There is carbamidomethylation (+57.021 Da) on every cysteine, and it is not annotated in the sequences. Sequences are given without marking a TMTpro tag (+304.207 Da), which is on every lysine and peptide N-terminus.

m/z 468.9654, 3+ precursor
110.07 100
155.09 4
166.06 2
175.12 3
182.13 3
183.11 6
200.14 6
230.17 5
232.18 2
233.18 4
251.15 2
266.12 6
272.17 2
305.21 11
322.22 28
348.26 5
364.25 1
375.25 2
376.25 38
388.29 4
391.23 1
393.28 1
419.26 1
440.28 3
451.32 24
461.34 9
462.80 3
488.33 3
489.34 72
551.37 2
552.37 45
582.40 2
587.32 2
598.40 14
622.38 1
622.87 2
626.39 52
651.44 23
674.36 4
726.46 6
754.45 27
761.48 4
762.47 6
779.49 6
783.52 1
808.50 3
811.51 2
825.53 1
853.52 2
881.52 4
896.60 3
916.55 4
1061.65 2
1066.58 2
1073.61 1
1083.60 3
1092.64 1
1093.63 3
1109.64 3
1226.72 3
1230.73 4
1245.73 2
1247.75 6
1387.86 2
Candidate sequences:
* ALNLHTK (likely, 80%)
Neutral mass: 1403.874 Da
Annotated peaks: imm H at 110.07 | internal LH at 251.15 | whole tag at 305.21 | a1 at 348.26 | b1 at 376.25 | y1 at 451.32 | a2 at 461.34 | b2 at 489.34 | y2 at 552.37 | a5 at 825.53 | b5 at 853.52 | y5 at 916.55

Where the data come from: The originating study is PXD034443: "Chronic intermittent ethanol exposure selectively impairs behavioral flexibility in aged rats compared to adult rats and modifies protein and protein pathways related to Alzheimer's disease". Origin (species): Rattus norvegicus. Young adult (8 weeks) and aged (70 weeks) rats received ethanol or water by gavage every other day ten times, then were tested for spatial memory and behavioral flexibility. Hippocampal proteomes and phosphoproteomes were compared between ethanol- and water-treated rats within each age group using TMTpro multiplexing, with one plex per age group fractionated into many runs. Sample details: material: hippocampus; time: aged (70 weeks old at start); tmt mix: ethanol gavage and water gavage rats; fraction: 23. Digest: trypsin. What were the spectra measured on? Q Exactive HF.